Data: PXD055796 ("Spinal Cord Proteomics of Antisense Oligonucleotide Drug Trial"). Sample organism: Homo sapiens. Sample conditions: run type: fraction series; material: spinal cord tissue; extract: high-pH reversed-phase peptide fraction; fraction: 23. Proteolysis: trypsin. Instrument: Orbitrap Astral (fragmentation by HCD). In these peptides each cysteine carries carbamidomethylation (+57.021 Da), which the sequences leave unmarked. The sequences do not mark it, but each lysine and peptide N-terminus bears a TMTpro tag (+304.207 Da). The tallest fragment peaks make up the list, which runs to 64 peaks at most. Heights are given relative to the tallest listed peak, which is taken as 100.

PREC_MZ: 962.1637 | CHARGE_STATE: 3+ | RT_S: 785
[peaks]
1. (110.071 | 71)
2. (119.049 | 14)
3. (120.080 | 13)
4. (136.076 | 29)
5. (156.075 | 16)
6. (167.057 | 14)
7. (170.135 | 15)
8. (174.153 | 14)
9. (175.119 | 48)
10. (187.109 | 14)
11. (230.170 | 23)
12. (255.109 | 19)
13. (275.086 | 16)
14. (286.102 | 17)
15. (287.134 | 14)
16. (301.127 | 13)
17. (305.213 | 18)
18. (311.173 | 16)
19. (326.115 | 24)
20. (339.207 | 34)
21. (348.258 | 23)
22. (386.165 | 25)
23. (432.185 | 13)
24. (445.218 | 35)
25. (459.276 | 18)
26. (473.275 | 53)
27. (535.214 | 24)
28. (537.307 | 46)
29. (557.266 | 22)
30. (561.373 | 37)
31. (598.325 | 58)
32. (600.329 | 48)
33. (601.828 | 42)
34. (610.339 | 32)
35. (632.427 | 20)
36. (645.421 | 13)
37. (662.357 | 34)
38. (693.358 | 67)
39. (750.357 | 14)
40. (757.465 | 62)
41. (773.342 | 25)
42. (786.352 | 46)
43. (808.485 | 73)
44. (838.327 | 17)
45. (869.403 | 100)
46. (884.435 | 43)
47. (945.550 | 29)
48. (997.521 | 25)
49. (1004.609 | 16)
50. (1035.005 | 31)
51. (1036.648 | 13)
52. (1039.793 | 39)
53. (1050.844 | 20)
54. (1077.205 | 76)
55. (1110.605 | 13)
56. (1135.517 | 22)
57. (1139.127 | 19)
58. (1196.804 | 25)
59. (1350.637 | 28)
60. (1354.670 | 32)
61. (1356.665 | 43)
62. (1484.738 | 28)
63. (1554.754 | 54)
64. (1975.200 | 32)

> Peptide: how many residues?
It has 21 residues.

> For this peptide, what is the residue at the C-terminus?
Arginine (R).

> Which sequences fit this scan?
LINYHQEQAVNCLLGNVFYER, 99%

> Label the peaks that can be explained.
immonium H 110.071, immonium F 120.080, immonium Y 136.076, y1 175.119, y2-NH3 287.134, intact tag 305.213, QEQ internal 386.165, b5++ 473.275, b6++ 537.307, b7++ 601.828, b3 645.421, b4 808.485, y7 884.435, b5 945.550, y8 997.521, y9 1110.605, y13 1554.754

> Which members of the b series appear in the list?
b3, b4, b5, b6 and b7.